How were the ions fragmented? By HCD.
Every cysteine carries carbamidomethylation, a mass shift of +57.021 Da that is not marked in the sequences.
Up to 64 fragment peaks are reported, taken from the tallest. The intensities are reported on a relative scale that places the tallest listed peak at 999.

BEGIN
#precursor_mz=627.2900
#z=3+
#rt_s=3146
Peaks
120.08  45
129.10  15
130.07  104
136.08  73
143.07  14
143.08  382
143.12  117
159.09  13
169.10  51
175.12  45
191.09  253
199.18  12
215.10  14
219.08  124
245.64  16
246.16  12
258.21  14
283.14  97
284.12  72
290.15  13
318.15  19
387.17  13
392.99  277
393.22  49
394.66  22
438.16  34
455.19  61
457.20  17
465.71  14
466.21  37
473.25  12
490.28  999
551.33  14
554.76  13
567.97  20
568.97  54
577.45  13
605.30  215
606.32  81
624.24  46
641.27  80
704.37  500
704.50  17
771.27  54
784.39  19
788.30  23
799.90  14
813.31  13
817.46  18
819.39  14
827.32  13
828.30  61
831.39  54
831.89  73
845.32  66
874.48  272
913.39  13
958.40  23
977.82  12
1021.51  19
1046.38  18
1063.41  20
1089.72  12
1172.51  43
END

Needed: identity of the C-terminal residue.
R, arginine.

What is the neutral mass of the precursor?
The expression (m/z − 1.00728) × 3 evaluates to 1878.848 Da.

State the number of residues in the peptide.
17 amino acid residues.

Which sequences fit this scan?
{"SMPADGNWM(ox)GIVDPFAR": 0.99}

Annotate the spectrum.
immonium F	120.08
immonium W	159.09
internal-PA	169.10
y1+	175.12
a2+	191.09
internal-VD	215.10
b2+	219.08
y4++	245.64
y2+	246.16
internal-PAD	284.12
internal-M(ox)GI	318.15
b4+	387.17
y3+	393.22
internal-PADGN	455.19
y4-NH3+	473.25
y4+	490.28
y5+	605.30
internal-PADGNW	641.27
y6+	704.37
y7+	817.46
y15++	831.39
y15++ isotope	831.89
y8+	874.48
y9+	1021.51

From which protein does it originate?
CNK3/IPCEF1 fusion protein (CNK3/IPCEF1, G9CGD6), residues 433 to 449 (other genes whose proteins hold it: 1).

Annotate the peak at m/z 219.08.
The identity of the m/z 219.08 peak is b2+: the first 2 residues (SM), charge 1+.

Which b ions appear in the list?
b2 and b4.